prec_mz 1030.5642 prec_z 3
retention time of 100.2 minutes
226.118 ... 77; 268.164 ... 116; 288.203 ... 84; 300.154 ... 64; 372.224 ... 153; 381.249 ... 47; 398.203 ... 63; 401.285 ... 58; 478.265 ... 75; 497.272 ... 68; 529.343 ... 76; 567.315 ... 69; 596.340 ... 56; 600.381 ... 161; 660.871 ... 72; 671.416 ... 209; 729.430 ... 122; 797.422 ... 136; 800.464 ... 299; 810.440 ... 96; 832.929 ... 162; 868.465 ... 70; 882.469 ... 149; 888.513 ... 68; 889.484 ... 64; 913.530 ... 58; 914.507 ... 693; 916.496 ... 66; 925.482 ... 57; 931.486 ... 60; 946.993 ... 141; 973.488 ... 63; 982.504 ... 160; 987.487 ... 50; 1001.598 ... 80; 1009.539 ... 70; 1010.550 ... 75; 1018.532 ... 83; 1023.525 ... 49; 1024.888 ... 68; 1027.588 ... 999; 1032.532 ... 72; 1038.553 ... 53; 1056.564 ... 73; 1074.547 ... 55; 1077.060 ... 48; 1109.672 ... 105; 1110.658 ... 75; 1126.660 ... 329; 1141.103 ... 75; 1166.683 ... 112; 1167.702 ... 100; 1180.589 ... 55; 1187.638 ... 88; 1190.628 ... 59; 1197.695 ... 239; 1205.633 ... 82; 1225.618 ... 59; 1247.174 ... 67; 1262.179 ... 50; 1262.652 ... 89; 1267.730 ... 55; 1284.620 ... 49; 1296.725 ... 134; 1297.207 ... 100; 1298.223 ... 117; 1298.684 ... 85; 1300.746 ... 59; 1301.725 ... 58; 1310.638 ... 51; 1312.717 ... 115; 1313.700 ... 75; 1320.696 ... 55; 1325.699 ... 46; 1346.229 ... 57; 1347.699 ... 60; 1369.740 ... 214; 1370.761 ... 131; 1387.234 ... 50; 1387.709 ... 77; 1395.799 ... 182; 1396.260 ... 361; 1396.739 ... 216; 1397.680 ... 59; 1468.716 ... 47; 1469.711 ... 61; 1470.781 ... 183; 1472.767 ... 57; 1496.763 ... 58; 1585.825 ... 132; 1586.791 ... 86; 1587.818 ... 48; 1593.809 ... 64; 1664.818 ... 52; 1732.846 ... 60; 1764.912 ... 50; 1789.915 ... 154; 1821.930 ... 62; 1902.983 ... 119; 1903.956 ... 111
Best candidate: EGLPVALEKHILGFDTGDAVLNEAAQILR
Reliability: 99%
Competing matches: -
Theoretical neutral mass: 3088.6557 Da
Precursor error: +4.9 ppm
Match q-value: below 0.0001
Protein's organism: Mus musculus
Residues the ladder does not order: E1-L3, P4-A6, H10-I11, G13-F14, L28-R29
Peak annotations: 1027.59 -> y9, 914.51 -> y8, 1126.66 -> y10, 800.46 -> y7, 1197.70 -> y11, 1369.74 -> y13, 671.42 -> y6, 1470.78 -> y14, 600.38 -> y5, 982.50 -> b19²⁺, 1789.92 -> y17, 946.99 -> b18²⁺, 1585.83 -> y15, 1902.98 -> y18, 268.16 -> internal GLP, 1312.72 -> y12, 810.44 -> b15²⁺, 288.20 -> y2, 1205.63 -> y22²⁺, 529.34 -> y4, 1141.10 -> y21²⁺, 1010.55 -> y9-NH3, 478.27 -> b5-H2O, 1056.56 -> b10-H2O, 567.32 -> b6, 1024.89 -> prec-NH3³⁺, 300.15 -> b3, 889.48 -> b17²⁺, 973.49 -> b19-H2O²⁺, 1300.75 -> b12, 401.29 -> y3, 1262.18 -> y23²⁺, 1387.23 -> y26-NH3²⁺, 1023.53 -> b20-NH3²⁺, 1077.06 -> y20²⁺, 381.25 -> internal LPVA

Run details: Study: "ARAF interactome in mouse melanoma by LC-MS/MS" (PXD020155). Taxonomy: Mus musculus. Sample conditions: strain: NRAS-mutated mouse melanoma cells; material: cultured melanoma cells; medium: HAM F-12 with 10% fetal bovine serum; extract: anti-ARAF immunoprecipitation, on-bead tryptic digest. The digesting enzyme was trypsin. Setup: Q Exactive HF-X, HCD.